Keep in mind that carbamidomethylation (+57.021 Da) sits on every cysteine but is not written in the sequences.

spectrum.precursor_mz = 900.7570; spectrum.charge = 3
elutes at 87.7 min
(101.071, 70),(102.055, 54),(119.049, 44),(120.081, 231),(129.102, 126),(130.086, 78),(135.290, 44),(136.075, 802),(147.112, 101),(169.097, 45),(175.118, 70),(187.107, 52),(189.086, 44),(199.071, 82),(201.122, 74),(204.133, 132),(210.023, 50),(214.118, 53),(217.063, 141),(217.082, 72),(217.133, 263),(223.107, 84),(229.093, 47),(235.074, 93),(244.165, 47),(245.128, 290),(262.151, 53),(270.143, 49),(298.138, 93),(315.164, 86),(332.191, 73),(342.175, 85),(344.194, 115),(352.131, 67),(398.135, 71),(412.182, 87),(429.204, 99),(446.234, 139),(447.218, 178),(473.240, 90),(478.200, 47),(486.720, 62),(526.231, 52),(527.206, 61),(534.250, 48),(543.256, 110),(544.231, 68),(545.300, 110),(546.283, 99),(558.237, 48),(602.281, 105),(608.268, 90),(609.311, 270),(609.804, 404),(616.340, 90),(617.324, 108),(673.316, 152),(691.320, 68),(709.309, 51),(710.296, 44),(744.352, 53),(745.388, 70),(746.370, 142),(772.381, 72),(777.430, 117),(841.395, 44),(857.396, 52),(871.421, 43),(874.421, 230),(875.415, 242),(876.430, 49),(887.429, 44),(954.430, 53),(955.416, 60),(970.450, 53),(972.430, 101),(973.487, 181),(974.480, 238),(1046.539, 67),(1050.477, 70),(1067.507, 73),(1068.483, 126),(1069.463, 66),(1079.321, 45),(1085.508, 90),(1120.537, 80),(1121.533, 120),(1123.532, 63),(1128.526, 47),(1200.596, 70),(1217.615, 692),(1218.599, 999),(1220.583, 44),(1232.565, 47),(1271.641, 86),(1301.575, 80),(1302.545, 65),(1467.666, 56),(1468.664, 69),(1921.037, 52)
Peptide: ESVNNSLNNLM[Oxidation]SYPFVEEAVN[Deamidated]QGK
Certainty: likely, 75%
Not ruled out: ESVNNSLNNLM[Oxidation]SYPFVEEAVNQGK at M+1, unlikely, 5%
Labelled peaks under the best match: imm Q = 101.07; a1 = 102.06; imm F = 120.08; y1-H2O = 129.10; y1-NH3 = 130.09; imm Y = 136.08; y1 = 147.11; y2-NH3 = 187.11; a2 = 189.09; b2-H2O = 199.07; internal SL = 201.12; y2 = 204.13; internal VN = 214.12; internal M[Oxidation]S-H2O = 217.06; b2 = 217.08; internal PF-CO = 217.13; internal NN = 229.09; internal M[Oxidation]S = 235.07; internal PF = 245.13; b3-H2O = 298.14; y3-NH3 = 315.16; y3 = 332.19; internal LNN = 342.18; internal PFV = 344.19; internal M[Oxidation]SY = 398.14; b4-H2O = 412.18; y8-H2O^2 = 429.20; y4 = 447.22; internal PFVE = 473.24; b5-H2O = 526.23; b5-NH3 = 527.21; b5 = 544.23; y5 = 546.28; internal PFVEE = 602.28; y11^2 = 609.80; y6 = 617.32; internal PFVEEA = 673.32; b7 = 744.35; y7 = 746.37; y8-H2O = 857.40; y8 = 875.42; b9-H2O = 954.43; b9-NH3 = 955.42; y17-NH3^2 = 970.45; b9 = 972.43; y9 = 974.48; b10-H2O = 1067.51; b10-NH3 = 1068.48; b10 = 1085.51; y10 = 1121.53; y11-H2O = 1200.60; y11 = 1218.60; b11 = 1232.57; b12-H2O = 1301.58; b12-NH3 = 1302.55

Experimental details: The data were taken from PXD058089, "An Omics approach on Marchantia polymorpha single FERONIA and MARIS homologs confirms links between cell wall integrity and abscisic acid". Origin (species): Marchantia polymorpha. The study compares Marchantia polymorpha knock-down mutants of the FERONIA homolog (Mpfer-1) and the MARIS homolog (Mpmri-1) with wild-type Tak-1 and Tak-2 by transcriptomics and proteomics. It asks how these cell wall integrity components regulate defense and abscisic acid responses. Sample details: run type: fraction series; material: thallus with rhizoids; pooled conditions: Tak-1, Tak-2, Mpfer-1, Mpmri-1; extract: strong cation exchange fractionation; fraction: SCX fraction 5. Proteins were subjected to digestion with trypsin. Mass spectrometer Q Exactive Plus, fragmentation HCD.